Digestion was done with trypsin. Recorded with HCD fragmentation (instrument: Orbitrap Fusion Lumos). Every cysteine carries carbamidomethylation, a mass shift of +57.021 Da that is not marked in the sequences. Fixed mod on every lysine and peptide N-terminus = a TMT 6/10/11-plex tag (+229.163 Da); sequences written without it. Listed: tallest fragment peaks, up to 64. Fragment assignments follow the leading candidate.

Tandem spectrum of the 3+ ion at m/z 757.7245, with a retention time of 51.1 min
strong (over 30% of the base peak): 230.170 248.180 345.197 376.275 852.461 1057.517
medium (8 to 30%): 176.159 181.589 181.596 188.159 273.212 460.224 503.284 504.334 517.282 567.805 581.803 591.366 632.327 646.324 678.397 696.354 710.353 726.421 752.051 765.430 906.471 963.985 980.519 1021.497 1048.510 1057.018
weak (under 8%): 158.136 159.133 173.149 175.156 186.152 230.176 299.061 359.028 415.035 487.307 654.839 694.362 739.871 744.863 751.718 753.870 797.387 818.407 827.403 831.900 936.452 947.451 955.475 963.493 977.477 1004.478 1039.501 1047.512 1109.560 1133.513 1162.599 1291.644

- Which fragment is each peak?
  376.275 is y1 | 504.334 is y2 | 591.366 is y3 | 678.397 is y4 | 765.430 is y5 | 852.461 is y6 | 980.519 is y7 | 1109.560 is y8 | 906.471 is y12(2+) | 963.985 is y13(2+) | 345.197 is b1 | 460.224 is b2 | 517.282 is b5(2+) | 1162.599 is b6 | 581.803 is b6(2+) | 1291.644 is b7 | 646.324 is b7(2+) | 710.353 is b8(2+) | 753.870 is b9(2+) | 797.387 is b10(2+) | 487.307 is y2-NH3 | 963.493 is y7-NH3 | 955.475 is y13-NH3(2+) | 744.863 is b9-H2O(2+) | 831.900 is b11-H2O(2+) | 751.718 is precursor-H2O(3+) | 752.051 is precursor-NH3(3+) | 230.170 is whole tag

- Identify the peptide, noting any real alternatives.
  1. N[Deamidated]DKSEEEQSSSSQK [99%]

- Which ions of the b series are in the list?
  b1, b2, b5, b6, b7, b8, b9 and b10.